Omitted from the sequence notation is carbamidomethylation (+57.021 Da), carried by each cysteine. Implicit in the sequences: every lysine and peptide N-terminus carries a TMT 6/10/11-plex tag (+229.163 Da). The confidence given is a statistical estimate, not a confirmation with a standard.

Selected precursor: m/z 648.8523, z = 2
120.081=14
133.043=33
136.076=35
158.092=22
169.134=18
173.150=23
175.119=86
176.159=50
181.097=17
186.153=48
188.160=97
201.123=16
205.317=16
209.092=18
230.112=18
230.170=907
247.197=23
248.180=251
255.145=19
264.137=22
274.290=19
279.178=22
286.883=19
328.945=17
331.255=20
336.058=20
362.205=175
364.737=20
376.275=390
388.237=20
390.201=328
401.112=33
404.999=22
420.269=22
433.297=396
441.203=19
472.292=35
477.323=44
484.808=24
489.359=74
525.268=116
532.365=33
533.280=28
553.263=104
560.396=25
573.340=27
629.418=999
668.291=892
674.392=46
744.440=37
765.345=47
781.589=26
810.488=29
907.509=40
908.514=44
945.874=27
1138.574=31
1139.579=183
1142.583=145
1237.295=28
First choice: CYDPVGK
Certainty: 0.99
Molecular formula: C52[13C]8H95N11[15N]2O16S
Monoisotopic mass: 1295.6950 Da
Explained intensity: 72%
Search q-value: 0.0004
Stretches of unproven order: none
Assignments:
imm(C(cam)): 133.043
imm(Y): 136.076
whole tag: 230.170
a1: 362.205
y1: 376.275
b1: 390.201
y2: 433.297
a2: 525.268
y3: 532.365
b2: 553.263
y4: 629.418
b3: 668.291
y5: 744.440
b4: 765.345
y6: 907.509
y6 isotope: 908.514

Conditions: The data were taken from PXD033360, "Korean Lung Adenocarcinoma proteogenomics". The biological source of the sample is Homo sapiens. Sample details: material: lung tissue; clinical group: never-smoker lung adenocarcinoma without EGFR or ALK alteration; extract: tryptic peptides, high-pH reversed-phase fraction, global proteome; fraction: 17. Cleavage enzyme: trypsin. Instrument used: Q Exactive. Fragmentation used: HCD.